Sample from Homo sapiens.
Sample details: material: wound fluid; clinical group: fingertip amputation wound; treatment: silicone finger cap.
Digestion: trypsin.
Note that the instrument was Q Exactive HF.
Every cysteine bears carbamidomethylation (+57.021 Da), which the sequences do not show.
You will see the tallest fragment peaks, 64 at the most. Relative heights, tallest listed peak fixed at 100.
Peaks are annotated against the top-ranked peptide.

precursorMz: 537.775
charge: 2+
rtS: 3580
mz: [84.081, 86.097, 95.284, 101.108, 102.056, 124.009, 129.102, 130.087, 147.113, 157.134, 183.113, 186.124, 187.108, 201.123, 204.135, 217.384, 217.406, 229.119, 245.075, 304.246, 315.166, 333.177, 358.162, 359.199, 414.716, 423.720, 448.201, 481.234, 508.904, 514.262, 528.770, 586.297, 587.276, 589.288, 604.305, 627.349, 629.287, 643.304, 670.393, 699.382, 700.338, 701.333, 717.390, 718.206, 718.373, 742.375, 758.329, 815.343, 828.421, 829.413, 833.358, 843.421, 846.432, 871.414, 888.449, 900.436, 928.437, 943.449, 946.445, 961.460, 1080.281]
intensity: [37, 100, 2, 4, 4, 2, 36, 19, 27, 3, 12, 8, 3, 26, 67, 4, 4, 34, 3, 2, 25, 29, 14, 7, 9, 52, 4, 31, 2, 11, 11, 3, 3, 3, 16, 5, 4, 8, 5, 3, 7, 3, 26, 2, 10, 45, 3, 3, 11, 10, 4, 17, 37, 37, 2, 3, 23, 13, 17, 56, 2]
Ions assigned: 147.113 y1, 204.135 y2, 333.177 y3, 448.201 y4, 604.305 y5, 717.390 y6, 359.199 y6^2+, 846.432 y7, 423.720 y7^2+, 961.460 y8, 481.234 y8^2+, 229.119 b2, 358.162 b3, 627.349 b5, 742.375 b6, 871.414 b7, 928.437 b8, 129.102 y1-H2O, 130.087 y1-NH3, 186.124 y2-H2O, 187.108 y2-NH3, 315.166 y3-H2O, 586.297 y5-H2O, 587.276 y5-NH3, 699.382 y6-H2O, 828.421 y7-H2O, 829.413 y7-NH3, 414.716 y7-H2O^2+, 943.449 y8-H2O, 201.123 a2, 843.421 a7, 528.770 p-H2O^2+, 245.075 int. DE, 514.262 int. DELR, 84.081 immonium K-NH3, 86.097 immonium L/I, 101.108 immonium K, 102.056 immonium E
Proposed peptides:
- LDELRDEGK [0.99]
Molecular formula: C44H75N13O18; Bonds covered: 8 of 8; From protein: Albumin (ALB, P02768); Position in protein: 206-214; Taxon: Homo sapiens; Neutral mass: 1073.535 Da; Order taken from the database: none